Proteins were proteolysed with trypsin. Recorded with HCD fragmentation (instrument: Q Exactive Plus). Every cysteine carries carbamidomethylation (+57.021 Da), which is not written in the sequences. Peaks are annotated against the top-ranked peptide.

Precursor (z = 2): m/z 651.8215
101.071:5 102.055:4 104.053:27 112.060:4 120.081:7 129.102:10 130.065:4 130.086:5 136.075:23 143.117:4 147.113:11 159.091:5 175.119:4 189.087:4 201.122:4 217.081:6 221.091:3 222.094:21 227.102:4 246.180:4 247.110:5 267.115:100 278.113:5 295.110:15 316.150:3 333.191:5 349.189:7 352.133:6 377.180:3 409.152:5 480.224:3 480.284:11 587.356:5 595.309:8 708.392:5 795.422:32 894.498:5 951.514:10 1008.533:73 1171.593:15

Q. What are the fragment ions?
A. y1 +K = 147.11 | y2 +V = 246.18 | y4 +SF = 480.28 | y5 +D = 595.31 | y6 +L = 708.39 | y7 +S = 795.42 | y8 +V = 894.50 | y9 +G = 951.51 | y10 +G = 1008.53 | y11 +Y = 1171.59 | b2 +MY = 295.11 | b3 +G = 352.13 | b4 +G = 409.15 | y1-H2O = 129.10 | y1-NH3 = 130.09 | a2 = 267.12 | SL internal = 201.12 | YG internal = 221.09 | YGG internal = 278.11 | SLD internal = 316.15 | YGGV internal = 377.18 | imm(M) = 104.05 | imm(F) = 120.08 | imm(Y) = 136.08

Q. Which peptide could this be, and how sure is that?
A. MYGGVSLDSFVK
Probability: 99%

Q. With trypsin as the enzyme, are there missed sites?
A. No missed cleavages.

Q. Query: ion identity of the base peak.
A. m/z 267.115 is identified as a2, representing the first 2 residues (MY), charge 1+, minus CO.

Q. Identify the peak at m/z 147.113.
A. Assignment for m/z 147.113: y1, i.e. the last residue (K), charge 1+.